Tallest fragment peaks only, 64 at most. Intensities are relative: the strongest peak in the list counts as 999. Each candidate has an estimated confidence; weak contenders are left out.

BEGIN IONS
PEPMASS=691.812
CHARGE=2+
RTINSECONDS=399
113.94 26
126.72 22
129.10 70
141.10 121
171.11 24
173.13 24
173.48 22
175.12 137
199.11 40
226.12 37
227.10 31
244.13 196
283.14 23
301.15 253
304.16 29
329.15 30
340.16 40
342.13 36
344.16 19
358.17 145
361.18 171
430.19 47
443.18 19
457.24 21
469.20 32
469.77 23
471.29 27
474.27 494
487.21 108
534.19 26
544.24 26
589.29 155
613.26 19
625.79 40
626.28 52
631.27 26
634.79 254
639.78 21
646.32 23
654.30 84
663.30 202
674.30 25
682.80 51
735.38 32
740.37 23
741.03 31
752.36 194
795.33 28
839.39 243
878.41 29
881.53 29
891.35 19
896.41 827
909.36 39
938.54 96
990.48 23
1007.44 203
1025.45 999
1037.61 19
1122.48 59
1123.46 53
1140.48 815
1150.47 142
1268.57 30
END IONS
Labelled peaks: 171.11 int(LG), 175.12 y1, 304.16 y2, 340.16 b2-H2O, 344.16 y3-NH3, 358.17 b2, 361.18 y3, 457.24 y4-NH3, 469.20 b3-H2O, 474.27 y4, 487.21 b3, 544.24 b4, 589.29 y5, 613.26 b5-H2O, 631.27 b5, 682.80 prec-H2O++, 752.36 y6, 839.39 y7, 878.41 y8-H2O, 891.35 b7-H2O, 896.41 y8, 909.36 b7, 1007.44 y9-H2O, 1025.45 y9, 1140.48 y10
Possible sequences:
- K[+114.0429]DEGSYDLGER - 99%
Elemental formula: C56H87N17O24 | Theoretical neutral mass: 1381.6110 Da | Share of listed intensity explained: 68% | Bond coverage: 10 of 10 | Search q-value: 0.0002 | Protein match: Syndecan-2 (Sdc2, P43407) | Stretches of unproven order: none

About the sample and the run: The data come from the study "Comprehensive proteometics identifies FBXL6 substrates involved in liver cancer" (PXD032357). The sample comes from Mus musculus. Sample details: material: liver tissue; health: hepatocellular carcinoma. The digest was prepared with trypsin. Instrument: Orbitrap Fusion, HCD.